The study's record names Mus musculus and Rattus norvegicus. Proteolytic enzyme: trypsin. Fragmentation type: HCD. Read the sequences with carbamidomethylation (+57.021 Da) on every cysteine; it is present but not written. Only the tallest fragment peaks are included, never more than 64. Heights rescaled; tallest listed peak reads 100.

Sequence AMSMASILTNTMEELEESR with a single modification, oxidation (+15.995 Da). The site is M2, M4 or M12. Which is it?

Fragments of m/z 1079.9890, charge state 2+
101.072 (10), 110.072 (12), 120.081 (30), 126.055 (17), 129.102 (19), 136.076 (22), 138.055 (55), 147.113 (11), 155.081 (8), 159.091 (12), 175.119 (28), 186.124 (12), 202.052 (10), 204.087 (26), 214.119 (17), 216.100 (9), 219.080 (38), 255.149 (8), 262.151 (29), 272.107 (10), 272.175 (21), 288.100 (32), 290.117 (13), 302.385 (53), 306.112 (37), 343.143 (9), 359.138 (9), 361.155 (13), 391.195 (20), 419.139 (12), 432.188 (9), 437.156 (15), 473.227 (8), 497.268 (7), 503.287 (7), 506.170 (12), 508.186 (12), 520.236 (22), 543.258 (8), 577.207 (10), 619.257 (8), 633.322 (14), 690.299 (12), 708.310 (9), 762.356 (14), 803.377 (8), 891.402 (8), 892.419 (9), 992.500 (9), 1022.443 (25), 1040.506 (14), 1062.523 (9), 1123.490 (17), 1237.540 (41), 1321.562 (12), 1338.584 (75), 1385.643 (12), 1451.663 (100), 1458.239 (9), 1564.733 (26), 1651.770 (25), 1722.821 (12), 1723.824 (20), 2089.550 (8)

What is seen for b2 at 219.080 and b3 at 306.112 fits M2 and does not fit M4. Checked against y10 at 1237.540, y11 at 1338.584 and y12 at 1451.663: M2 fits, no fit for M12. The residue carrying it is M2: AM(ox)SMASILTNTMEELEESR.

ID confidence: 0.98
Explained peaks: 1451.663 = y12; 1338.584 = y11; 1237.540 = y10; 219.080 = b2; 306.112 = b3; 288.100 = b3-18; 262.151 = y2; 175.119 = y1; 1564.733 = y13; 1651.770 = y14; 1022.443 = y8; 520.236 = y4; 391.195 = y3; 1723.824 = y15 isotope; 1123.490 = y9; 437.156 = b4; 633.322 = y5; 762.356 = y6; 290.117 = internal-SMA; 1722.821 = y15; 1321.562 = y11-17; 419.139 = b4-18; 508.186 = b5; 690.299 = b7-18; 272.107 = internal-SMA-18; 577.207 = b6-18; 216.100 = internal-TN; 708.310 = b7; 803.377 = b8-18; 155.081 = b2-64; 891.402 = y7